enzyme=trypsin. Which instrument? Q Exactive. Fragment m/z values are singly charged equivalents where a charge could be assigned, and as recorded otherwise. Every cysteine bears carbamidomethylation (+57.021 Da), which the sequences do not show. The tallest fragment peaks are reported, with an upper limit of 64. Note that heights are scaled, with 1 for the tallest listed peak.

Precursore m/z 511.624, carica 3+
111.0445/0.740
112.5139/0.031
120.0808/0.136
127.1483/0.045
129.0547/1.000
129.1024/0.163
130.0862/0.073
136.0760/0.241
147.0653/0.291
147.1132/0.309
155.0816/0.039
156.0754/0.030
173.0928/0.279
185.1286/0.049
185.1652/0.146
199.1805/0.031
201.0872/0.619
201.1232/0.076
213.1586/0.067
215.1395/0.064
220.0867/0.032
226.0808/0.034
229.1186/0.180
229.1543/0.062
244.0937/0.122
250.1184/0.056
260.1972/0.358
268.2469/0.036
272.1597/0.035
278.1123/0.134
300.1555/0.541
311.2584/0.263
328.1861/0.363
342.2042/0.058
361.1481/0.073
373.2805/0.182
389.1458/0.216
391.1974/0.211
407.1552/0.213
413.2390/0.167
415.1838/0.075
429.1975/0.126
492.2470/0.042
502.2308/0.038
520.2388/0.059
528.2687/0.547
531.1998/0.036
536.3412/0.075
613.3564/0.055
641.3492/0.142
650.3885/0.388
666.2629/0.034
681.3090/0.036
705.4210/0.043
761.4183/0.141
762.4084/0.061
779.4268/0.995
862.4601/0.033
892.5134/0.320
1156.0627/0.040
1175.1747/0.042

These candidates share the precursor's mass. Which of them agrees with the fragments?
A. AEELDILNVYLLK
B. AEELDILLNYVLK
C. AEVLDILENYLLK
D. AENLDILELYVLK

Answer: C
Totals of matched b and y ions: 5 for A, 3 for B, 12 for C and 3 for D.

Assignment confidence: very strong, 99%
Fragment ions:
y6+: 779.4268
b2+: 201.0872
b5+: 528.2687
b3+: 300.1555
y5+: 650.3885
int VLD: 328.1861
y2+: 260.1972
y7+: 892.5134
y1+: 147.1132
a2+: 173.0928
Y immonium: 136.0760
int ENY-H2O: 389.1458
int ENY: 407.1552
int NYL: 391.1974
y3+: 373.2805
int EV: 229.1186
b4+: 413.2390
y1-H2O+: 129.1024
int VL-CO: 185.1652
b6+: 641.3492
y6-H2O+: 761.4183
int NY: 278.1123
int EN: 244.0937
int EV-CO: 201.1232
y4+: 536.3412
y1-NH3+: 130.0862
int VL: 213.1586
y6-NH3+: 762.4084
int LENY: 520.2388
int EVL: 342.2042
int NY-CO: 250.1184
a6+: 613.3564
a3+: 272.1597
int EN-H2O: 226.0808